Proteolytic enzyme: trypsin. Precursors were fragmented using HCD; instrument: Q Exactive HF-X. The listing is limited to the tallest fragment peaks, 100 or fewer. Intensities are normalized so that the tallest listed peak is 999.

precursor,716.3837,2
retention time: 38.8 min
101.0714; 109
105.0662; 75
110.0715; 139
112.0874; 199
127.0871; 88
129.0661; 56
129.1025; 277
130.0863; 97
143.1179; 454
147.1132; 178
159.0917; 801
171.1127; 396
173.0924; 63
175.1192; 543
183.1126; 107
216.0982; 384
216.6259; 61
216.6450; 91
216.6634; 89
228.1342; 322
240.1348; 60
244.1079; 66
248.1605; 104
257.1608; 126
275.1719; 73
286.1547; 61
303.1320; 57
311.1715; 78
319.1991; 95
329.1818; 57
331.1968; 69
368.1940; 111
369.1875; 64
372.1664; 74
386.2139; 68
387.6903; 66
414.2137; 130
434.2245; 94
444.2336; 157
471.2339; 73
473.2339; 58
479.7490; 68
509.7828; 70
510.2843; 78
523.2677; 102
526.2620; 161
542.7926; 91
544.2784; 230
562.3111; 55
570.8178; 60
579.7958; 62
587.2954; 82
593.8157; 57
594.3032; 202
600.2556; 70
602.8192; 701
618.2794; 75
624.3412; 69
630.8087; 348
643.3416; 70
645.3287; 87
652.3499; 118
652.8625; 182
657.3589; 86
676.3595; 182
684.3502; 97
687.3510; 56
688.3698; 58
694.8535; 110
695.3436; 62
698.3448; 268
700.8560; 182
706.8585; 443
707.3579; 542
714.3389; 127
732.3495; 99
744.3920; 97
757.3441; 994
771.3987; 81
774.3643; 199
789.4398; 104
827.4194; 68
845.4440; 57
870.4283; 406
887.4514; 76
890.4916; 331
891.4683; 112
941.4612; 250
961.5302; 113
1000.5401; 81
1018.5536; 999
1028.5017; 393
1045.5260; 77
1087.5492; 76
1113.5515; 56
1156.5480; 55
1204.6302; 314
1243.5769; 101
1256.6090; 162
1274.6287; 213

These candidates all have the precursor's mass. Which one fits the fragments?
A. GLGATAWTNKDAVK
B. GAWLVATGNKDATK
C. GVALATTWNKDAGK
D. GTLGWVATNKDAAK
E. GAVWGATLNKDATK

Answer: E

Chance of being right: 0.99
Fragment matches: y1 +K = 147.1132, y2 +T = 248.1605, y3 +A = 319.1991, y4 +D = 434.2245, y5 +K = 562.3111, y6 +N = 676.3595, y7 +L = 789.4398, y8 +T = 890.4916, y9 +A = 961.5302, y10 +G = 1018.5536, y10(2+) = 509.7828, y11 +W = 1204.6302, y11(2+) = 602.8192, y12(2+) +V = 652.3499, b2 +GA = 129.0661, b3 +V = 228.1342, b4 +W = 414.2137, b5 +G = 471.2339, b11 = 1113.5515, y1-H2O = 129.1025, y1-NH3 = 130.0863, y10-H2O = 1000.5401, y11-H2O(2+) = 593.8157, y11-NH3(2+) = 594.3032, a2 = 101.0714, internal TLN-H2O = 311.1715, internal TLN = 329.1818, imm W = 159.0917, y10(2+) isotope = 510.2843